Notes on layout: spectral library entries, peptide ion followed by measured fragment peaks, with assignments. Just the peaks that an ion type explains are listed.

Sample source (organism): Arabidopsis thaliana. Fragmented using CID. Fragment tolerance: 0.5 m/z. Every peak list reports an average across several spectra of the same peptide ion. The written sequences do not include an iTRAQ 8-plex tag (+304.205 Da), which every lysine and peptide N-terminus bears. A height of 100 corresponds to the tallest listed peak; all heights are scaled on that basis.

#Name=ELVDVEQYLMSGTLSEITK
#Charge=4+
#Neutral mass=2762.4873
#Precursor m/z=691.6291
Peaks
1. 1117.6; 21.5 b7
2. 1059.8; 21.7 y16^2
3. 952.7; 100.0 y14^2
4. 888.1; 43.1 y13^2
5. 860.6; 26.0 b5
6. 824.0; 40.1 y12^2
7. 806.6; 34.1 b11^2
8. 797.7; 37.9 b11-H2O^2
9. 761.5; 46.5 b4
10. 742.7; 90.0 y11^2
11. 677.1; 36.4 y10-H2O^2
12. 665.6; 21.7 y3
13. 646.5; 50.9 b3
14. 620.5; 45.3 y9^2
15. 552.3; 82.1 y2
16. 547.4; 29.7 b2
17. 452.3; 26.5 y1+i
18. 451.3; 93.9 y1
END
Reliability: 0.99

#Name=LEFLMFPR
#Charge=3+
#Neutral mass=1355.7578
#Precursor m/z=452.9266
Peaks
1. 808.5; 14.8 b4+i
2. 807.7; 30.0 b4
3. 695.5; 11.9 b3+i
4. 694.5; 71.0 b3
5. 551.2; 34.4 y4+i
6. 550.3; 83.8 y4
7. 547.4; 13.4 b2
8. 543.7; 12.4 b6^2
9. 469.8; 54.9 b5^2
10. 420.3; 27.2 y3+i
11. 419.3; 100.0 y3
12. 405.8; 32.1 y6^2
13. 404.3; 92.2 b4^2
14. 390.5; 14.5 a1
15. 332.3; 23.1 y5^2
16. 275.7; 25.9 y4^2
17. 272.2; 12.7 y2
END
Reliability: 0.99